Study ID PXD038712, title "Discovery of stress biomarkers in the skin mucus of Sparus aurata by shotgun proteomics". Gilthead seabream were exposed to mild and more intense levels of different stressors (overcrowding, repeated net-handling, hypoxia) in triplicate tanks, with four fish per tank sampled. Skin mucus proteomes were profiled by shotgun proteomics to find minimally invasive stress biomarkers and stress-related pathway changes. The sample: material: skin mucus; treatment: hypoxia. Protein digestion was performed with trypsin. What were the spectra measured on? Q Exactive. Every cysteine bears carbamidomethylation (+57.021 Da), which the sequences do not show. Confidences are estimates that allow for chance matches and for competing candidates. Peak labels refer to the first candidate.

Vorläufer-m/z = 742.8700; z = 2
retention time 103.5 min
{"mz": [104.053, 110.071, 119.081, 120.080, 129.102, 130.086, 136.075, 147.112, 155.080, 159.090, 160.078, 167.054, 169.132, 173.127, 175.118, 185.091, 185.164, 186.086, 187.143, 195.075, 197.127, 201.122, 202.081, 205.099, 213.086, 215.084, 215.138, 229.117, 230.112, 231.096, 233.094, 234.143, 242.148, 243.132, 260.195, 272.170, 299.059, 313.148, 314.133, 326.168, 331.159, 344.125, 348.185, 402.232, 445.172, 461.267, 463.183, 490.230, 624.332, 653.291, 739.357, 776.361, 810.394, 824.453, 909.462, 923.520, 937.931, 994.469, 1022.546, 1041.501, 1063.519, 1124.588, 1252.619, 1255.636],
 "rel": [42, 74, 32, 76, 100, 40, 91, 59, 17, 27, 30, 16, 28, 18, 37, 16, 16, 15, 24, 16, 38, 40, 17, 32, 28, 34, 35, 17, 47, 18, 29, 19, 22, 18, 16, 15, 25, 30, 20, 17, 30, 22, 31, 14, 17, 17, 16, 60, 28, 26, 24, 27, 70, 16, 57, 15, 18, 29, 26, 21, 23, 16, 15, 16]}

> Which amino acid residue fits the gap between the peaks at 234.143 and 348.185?
Subtraction gives 114.042, which matches the residue mass of asparagine (N) (114.043).

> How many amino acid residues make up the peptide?
Number of residues: 13.

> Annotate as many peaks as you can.
y1 147.112 | y2 234.143 | y3 348.185 | y4 461.267 | y5 624.332 | y6 739.357 | y7 810.394 | y8 909.462 | y9 1022.546 | b2 233.094 | b4 463.183 | y1-H2O 129.102 | y1-NH3 130.086 | y3-NH3 331.159 | b2-H2O 215.084 | b3-H2O 344.125 | b4-H2O 445.172 | a2 205.099 | immonium M 104.053 | immonium Y 136.075

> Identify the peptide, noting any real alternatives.
MTETLVADYLNSK
Confidence in the match: 0.99